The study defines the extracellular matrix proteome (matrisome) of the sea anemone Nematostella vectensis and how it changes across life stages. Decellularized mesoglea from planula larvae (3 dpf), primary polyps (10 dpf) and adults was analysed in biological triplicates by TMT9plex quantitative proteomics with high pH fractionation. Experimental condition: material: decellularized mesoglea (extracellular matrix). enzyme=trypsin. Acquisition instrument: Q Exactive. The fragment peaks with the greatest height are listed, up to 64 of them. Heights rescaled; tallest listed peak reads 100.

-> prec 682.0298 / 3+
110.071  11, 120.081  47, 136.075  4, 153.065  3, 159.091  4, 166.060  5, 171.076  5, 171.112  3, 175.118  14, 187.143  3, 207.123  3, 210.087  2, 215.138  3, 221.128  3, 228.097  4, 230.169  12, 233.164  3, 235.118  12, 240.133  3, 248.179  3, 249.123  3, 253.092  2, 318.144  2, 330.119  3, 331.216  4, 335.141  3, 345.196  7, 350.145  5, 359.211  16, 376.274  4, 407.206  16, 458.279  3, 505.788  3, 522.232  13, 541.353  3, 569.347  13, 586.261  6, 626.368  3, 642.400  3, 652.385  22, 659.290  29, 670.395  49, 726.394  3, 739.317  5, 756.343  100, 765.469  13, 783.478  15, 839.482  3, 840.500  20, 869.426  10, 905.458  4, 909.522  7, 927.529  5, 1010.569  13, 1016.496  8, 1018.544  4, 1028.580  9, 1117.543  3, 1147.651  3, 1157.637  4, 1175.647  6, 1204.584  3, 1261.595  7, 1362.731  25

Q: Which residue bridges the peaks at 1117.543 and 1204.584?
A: It works out to 87.041, which fits serine (S) (residue mass 87.032).

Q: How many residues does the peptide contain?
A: 16 residues long.

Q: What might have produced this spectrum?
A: [+229.1629]-EPLTIGSTFIPHDMTR
Match confidence: 99%

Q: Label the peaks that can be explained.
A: y6 (756.343), b4 (670.395), imm F (120.081), y5 (659.290), b4-18 (652.385), b6 (840.500), b1 (359.211), y3 (407.206), b5 (783.478), y1 (175.118), b3 (569.347), b8-18 (1010.569), y4 (522.232), b5-18 (765.469), PH internal (235.118), whole tag (230.169), imm H (110.071), y7 (869.426), b8 (1028.580), y8 (1016.496), b7-18 (909.522), y11 (1261.595), b9 (1175.647), y6-17 (739.317), PHD internal (350.145), b7 (927.529), b9-18 (1157.637), a1 (331.216), y10 (1204.584), TF-28 internal (221.128), y9 (1117.543), IG internal (171.112), LT internal (215.138), PH-28 internal (207.123), a3 (541.353), a4 (642.400), TF internal (249.123), a9 (1147.651), LT-28 internal (187.143), HD internal (253.092)

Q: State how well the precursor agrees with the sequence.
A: By calculation the m/z is 682.0293, which means an error of +0.7 ppm.

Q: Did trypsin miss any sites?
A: Zero missed sites.

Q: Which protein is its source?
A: MACPF domain-containing protein (NEMVEDRAFT_v1g196264, A7RF42), residues 459 to 474.